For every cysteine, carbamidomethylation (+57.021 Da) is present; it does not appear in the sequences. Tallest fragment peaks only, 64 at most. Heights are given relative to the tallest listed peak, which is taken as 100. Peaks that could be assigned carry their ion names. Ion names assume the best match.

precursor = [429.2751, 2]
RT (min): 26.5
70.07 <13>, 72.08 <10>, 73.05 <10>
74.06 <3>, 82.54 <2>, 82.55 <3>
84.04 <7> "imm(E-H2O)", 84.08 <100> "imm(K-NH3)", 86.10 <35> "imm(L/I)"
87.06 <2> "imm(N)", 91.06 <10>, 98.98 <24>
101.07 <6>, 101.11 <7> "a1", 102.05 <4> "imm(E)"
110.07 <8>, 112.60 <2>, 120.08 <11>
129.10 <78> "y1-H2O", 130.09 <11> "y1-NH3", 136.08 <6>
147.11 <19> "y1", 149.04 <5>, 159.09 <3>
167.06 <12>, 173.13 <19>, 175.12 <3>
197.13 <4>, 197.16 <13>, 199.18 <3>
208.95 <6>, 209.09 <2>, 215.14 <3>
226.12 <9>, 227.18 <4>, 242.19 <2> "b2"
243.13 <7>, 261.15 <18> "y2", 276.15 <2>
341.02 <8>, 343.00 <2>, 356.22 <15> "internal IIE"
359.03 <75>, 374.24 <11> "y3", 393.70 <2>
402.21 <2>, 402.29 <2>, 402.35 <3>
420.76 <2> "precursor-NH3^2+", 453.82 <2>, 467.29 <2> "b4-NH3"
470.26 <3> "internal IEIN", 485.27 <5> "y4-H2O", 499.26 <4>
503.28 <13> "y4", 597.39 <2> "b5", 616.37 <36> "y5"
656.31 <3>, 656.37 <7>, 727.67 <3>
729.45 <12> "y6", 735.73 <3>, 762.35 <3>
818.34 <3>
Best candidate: KIIEINK
Estimated confidence: 95%
Next best: nothing close
Modifications: none | Chemical formula: C39H72N10O11 | Calculated mass: 856.5382 Da | Mass error: -3.0 ppm | Matched intensity: 54% | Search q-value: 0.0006 | Observed mass: 856.536 Da

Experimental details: The sample analysed here came from Schistosoma mansoni. The sample: material: esophageal fragment of adult worm; time: adult, 45 days after mouse infection. Enzyme used for proteolysis: trypsin. Spectra from Q Exactive HF.